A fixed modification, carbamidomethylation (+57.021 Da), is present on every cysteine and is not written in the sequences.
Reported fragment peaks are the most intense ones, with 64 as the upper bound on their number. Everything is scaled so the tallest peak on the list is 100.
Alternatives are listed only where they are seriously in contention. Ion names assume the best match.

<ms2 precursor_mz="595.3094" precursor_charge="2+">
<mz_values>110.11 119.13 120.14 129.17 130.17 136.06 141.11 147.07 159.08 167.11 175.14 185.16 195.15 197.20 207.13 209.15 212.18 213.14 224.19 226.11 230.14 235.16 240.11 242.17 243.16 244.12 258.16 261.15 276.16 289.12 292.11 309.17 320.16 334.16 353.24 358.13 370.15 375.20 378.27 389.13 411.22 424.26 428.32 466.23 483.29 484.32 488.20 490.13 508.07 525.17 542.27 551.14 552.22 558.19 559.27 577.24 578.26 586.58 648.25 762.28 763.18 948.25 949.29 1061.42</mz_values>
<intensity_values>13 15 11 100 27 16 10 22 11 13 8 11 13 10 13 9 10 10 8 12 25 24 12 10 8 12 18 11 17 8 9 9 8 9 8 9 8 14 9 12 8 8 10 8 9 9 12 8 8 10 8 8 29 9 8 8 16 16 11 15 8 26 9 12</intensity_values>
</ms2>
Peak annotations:
y(1)-H2O	129.17
y(7)	948.25
y(1)	147.07
y(6)	762.28
y(3)	375.20
y(4)	488.20
y(8)	1061.42
y(5)	648.25
imm(W)	159.08
y(2)	261.15
b(3)	428.32
b(4)-NH3	525.17
b(2)	242.17
y(7) 13C	949.29
y(3)-NH3	358.13
b(4)	542.27
b(2)-H2O	224.19
b(3)-NH3	411.22
y(6) 13C	763.18
Call: KLWNCINNK
Confidence: secure, 99%
Modified residues: only the fixed ones | Chemical formula: C52H84N16O14S | Error: -2.6 ppm | Observed mass: 1188.604 Da | Order not fixed by the main ion series: none

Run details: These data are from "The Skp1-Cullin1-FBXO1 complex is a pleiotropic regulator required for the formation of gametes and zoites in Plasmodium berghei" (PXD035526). Organism of origin: Plasmodium berghei anka. Sample details: strain: ANKA; extract: anti-HA co-immunoprecipitation. Fragment tolerance: 0.5 m/z.